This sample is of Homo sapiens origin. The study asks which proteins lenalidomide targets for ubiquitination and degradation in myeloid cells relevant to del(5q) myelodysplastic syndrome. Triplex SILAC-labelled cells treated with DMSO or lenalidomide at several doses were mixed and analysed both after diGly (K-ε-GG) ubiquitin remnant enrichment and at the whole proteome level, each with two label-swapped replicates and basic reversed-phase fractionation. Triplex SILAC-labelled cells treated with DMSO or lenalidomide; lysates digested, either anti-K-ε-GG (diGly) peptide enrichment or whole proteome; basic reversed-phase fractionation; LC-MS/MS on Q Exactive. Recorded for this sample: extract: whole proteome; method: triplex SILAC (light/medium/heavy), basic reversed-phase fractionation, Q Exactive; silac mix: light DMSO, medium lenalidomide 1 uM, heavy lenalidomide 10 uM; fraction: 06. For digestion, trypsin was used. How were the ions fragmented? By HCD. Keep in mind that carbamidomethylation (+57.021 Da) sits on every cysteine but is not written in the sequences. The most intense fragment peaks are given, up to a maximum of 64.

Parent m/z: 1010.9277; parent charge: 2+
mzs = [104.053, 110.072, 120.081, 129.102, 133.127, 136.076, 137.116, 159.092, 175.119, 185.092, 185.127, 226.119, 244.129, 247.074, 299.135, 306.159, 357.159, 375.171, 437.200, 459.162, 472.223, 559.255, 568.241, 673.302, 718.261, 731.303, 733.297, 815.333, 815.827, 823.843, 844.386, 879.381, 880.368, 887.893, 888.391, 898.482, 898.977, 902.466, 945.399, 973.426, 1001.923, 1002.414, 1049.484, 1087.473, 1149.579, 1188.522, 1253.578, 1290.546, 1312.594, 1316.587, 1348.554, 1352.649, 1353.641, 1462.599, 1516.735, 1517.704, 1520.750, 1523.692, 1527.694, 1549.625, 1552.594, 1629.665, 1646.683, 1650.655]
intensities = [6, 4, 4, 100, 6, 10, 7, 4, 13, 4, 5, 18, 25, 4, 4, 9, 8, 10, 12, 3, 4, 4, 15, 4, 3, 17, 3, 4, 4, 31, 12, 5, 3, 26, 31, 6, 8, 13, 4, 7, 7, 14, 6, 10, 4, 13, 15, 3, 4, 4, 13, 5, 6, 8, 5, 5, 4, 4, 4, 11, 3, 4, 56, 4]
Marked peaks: 175.119 y1 +R, 306.159 y2 +M, 437.200 y3 +M, 568.241 y4 +M, 731.303 y5 +Y, 844.386 y6 +L, 973.426 y7 +E, 1087.473 y8 +N, 1188.522 y9 +T, 1348.554 y10 +C, 1462.599 y11 +N, 1549.625 y12 +S, 1646.683 y13 +P, 823.843 y13^2, 887.893 y14^2 +K, 945.399 y15^2 +D, 247.074 b2 +MD, 375.171 b3 +K, 472.223 b4 +P, 559.255 b5 +S, 673.302 b6 +N, 1290.546 b11, 1629.665 y13-NH3, 879.381 y14-NH3^2, 357.159 b3-H2O, 1001.923 precursor-H2O^2, 1002.414 precursor-NH3^2, 185.092 int(PS), 244.129 int(DK), 299.135 int(PSN), 459.162 int(PSNC), 104.053 imm. M, 136.076 imm. Y, 888.391 y14^2+i
Candidate: MDKPSNCTNELYMMMR
Conf.: very strong
Alternatives: none in contention
Modifications: only the fixed ones | Precursor error: +3.1 ppm | Protein match: Fibroblast growth factor receptor 1 (FGFR1, P11362) | Residues: 719-734 | Order not fixed by the main ion series: none